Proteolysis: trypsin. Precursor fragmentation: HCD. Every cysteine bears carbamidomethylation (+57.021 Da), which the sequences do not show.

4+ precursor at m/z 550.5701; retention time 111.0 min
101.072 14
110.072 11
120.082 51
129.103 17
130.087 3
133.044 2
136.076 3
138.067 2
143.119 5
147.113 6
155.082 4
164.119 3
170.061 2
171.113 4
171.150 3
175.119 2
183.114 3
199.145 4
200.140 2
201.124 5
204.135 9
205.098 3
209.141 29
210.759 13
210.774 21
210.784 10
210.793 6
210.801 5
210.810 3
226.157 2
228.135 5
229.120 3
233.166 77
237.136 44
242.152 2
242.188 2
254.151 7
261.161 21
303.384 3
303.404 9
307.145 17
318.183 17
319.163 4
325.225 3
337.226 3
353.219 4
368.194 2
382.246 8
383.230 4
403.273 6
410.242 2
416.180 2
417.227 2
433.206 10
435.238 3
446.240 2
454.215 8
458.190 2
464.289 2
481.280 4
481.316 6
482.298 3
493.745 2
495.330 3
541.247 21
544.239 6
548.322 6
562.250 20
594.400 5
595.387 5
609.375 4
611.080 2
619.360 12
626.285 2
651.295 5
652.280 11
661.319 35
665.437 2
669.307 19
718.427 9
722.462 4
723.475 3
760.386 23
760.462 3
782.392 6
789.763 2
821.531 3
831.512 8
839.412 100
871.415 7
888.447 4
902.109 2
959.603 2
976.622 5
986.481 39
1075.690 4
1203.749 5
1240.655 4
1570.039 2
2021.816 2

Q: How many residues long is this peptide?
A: 21 residues in total.

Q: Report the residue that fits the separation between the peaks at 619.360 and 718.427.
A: The residue mass of valine (V) is 99.068, which matches the gap of 99.067.

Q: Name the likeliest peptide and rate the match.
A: HVPTLAVLKPGVVQVVENDGK (99%)

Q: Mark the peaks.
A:
101.072 imm Q
110.072 imm H
129.103 y1-H2O+
130.087 y1-NH3+
147.113 y1+
204.135 y2+
209.141 a2+
237.136 b2+
254.151 internal-PGV
319.163 y3+
353.219 internal-PGVV
382.246 internal-KPGV
383.230 internal-PTLA
416.180 y4-NH3+
417.227 b4-H2O+
433.206 y4+
435.238 b4+
458.190 internal-VEND
481.280 internal-PGVVQ
482.298 internal-PTLAV
544.239 y5-H2O+
548.322 b5+
562.250 y5+
595.387 internal-PTLAVL
619.360 b6+
661.319 y6+
718.427 b7+
760.386 y7+
831.512 b8+
871.415 y8-NH3+
888.447 y8+
959.603 b9+
1240.655 y12+
Looks chimeric with: IFGIQSFCK, 2+, precursor 550.29. Ions: b2+ 261.161, y2+ 307.145, b3+ 318.183, y3+ 454.215, y4+ 541.247, y5+ 669.307, y6+ 782.392, y7+ 839.412, y8+ 986.481